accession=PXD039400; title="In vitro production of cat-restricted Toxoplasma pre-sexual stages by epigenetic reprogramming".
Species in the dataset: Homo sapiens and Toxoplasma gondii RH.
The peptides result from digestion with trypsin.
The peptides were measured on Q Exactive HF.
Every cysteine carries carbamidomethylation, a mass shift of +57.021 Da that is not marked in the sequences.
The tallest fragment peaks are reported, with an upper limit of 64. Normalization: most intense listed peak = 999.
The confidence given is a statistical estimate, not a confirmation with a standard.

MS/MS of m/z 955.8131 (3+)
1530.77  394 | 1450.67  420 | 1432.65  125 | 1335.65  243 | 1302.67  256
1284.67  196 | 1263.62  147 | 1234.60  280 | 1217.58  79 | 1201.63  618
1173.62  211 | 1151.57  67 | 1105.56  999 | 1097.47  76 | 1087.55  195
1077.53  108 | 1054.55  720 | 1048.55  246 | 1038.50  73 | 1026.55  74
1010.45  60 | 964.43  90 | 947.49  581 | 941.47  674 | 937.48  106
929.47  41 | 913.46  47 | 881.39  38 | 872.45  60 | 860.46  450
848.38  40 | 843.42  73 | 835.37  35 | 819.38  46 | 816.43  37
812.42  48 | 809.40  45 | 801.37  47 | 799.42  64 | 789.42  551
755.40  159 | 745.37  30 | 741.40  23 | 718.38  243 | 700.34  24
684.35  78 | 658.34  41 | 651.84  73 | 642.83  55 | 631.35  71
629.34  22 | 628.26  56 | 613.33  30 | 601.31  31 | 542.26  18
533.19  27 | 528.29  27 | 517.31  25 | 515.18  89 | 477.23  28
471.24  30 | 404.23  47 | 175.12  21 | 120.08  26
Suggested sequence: VDRLEAAGELFTLDTEGTSAASNLTQR
Chance of being right: 0.99
Close rivals: nothing close
Modified residues: none; Elemental formula: C120H197N35O46; Theoretical neutral mass: 2864.4152 Da; Error: +0.8 ppm; Explained intensity: 84%; Bond coverage: 20 of 26; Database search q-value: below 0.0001; Protein: Ribosome biogenesis protein NOP53 (BN1205_049460, B9QNX5); Protein positions: 31-57; Taxon: Toxoplasma gondii; Measured neutral mass: 2864.417 Da; Order taken from the database: V1-E5, T25-Q26
Ions assigned: 120.08: immonium F, 175.12: y1, 404.23: y3, 471.24: b9^2, 477.23: int FTLD, 517.31: y4, 601.31: b11^2, 613.33: b5, 631.35: y5, 642.83: b12-H2O^2, 651.84: b12^2, 718.38: y6, 755.40: b7, 789.42: y7, 812.42: b8, 816.43: b15^2, 843.42: y8-NH3, 860.46: y8, 929.47: y9-H2O, 941.47: b9, 947.49: y9, 1026.55: a10, 1048.55: y10, 1054.55: b10, 1087.55: y11-H2O, 1105.56: y11, 1173.62: a11, 1201.63: b11, 1217.58: y12-NH3, 1234.60: y12, 1284.67: b12-H2O, 1302.67: b12, 1335.65: y13, 1432.65: y14-H2O, 1450.67: y14, 1530.77: b14